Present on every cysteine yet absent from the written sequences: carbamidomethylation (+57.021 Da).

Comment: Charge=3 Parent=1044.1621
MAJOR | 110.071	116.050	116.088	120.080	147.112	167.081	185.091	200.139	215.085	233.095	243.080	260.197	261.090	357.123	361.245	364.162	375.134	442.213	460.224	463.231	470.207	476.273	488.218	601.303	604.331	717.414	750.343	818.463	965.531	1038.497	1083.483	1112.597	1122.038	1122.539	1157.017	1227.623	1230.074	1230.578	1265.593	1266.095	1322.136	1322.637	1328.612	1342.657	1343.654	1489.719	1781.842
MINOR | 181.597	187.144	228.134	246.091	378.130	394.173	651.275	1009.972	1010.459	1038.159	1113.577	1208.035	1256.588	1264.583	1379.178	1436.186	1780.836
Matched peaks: {"147.112": "y(1)", "260.197": "y(2)", "361.245": "y(3)", "476.273": "y(4)", "604.331": "y(5)", "717.414": "y(6)", "818.463": "y(7)", "965.531": "y(8)", "1112.597": "y(9)", "1227.623": "y(10)", "1342.657": "y(11)", "1489.719": "y(12)", "1780.836": "y(14)", "1122.038": "y(18)(2+)", "1230.074": "y(20)(2+)", "1265.593": "y(21)(2+)", "1322.136": "y(22)(2+)", "261.090": "b(2)", "375.134": "b(3)", "488.218": "b(4)", "601.303": "b(5)", "1083.483": "b(18)(2+)", "1157.017": "b(19)(2+)", "1256.588": "y(21)-H2O(2+)", "243.080": "b(2)-H2O", "357.123": "b(3)-H2O", "470.207": "b(4)-H2O", "233.095": "a(2)", "460.224": "a(4)", "1038.159": "precursor-H2O(3+)", "1038.497": "precursor-NH3(3+)", "200.139": "int NL-CO", "228.134": "int NL", "246.091": "int MN", "364.162": "int PEH", "378.130": "int FDD", "463.231": "int PEHV", "110.071": "immonium H", "120.080": "immonium F", "1122.539": "y(18)(2+) iso1", "1230.578": "y(20)(2+) iso1", "1266.095": "y(21)(2+) iso1", "1322.637": "y(22)(2+) iso1", "1343.654": "y(11) iso1", "1781.842": "y(14) iso1"}
Shortlist: {"EMNLIATDPEHVYQFDDFFTLQDTLK": 0.99}
PTMs: none
Backbone bonds with an ion: 19 of 25
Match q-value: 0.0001
From protein: Collagen alpha-1(XXVIII) chain (COL28A1, Q2UY09)
Residues: 948-973
Taxon: Homo sapiens
Neutral mass: 3129.464 Da
Order not fixed by the main ion series: E1-M2, T7-D8, P9-V12, Y13-Q14

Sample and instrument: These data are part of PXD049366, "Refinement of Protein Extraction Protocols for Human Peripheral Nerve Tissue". The sample was obtained from Homo sapiens. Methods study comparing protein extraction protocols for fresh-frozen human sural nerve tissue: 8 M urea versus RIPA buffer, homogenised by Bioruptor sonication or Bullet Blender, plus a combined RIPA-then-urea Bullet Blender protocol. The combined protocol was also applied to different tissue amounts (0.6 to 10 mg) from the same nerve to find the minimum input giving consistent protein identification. Experimental condition: material: sural nerve tissue, fresh frozen; extract: RIPA buffer, Bullet Blender. Digestion: trypsin. Instrument used: Orbitrap Eclipse. Fragmentation used: HCD.